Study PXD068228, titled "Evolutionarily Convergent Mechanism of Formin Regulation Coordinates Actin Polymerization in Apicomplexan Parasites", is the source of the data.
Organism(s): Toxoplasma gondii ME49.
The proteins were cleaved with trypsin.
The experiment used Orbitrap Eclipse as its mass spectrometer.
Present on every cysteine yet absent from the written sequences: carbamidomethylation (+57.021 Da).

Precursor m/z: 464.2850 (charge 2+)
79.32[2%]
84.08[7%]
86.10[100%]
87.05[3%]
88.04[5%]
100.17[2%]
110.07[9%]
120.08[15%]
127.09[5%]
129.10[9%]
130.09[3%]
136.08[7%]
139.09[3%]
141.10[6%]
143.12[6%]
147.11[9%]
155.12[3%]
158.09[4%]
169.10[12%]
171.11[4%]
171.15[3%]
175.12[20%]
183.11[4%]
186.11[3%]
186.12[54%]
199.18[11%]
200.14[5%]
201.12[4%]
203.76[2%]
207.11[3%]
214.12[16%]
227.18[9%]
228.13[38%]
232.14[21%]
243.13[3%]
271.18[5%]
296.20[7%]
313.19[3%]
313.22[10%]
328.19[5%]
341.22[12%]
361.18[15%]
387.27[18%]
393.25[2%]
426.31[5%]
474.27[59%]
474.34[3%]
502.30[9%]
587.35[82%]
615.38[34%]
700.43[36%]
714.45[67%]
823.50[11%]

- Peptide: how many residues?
  It has 9 residues.

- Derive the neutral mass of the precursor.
  The expression (m/z − 1.00728) × 2 evaluates to 926.555 Da.

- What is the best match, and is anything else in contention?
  {"GGLLLLEGR": "near certain, 99%"}

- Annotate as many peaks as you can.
  86.10,imm(L/I)
87.05,a2
143.12,int GL-CO
158.09,y1-NH3
171.11,int GL
175.12,y1
199.18,int LL-CO
200.14,a3
227.18,int LL
228.13,b3
232.14,y2
243.13,int LE
313.22,a4
341.22,b4
361.18,y3
474.27,y4
587.35,y5
700.43,y6
Further peaks fit a co-eluting peptide: NVVLDVLR/2 at m/z 464.29, with b2 214.12, b3 313.19, y3 387.27, y4 502.30, y5 615.38, y6 714.45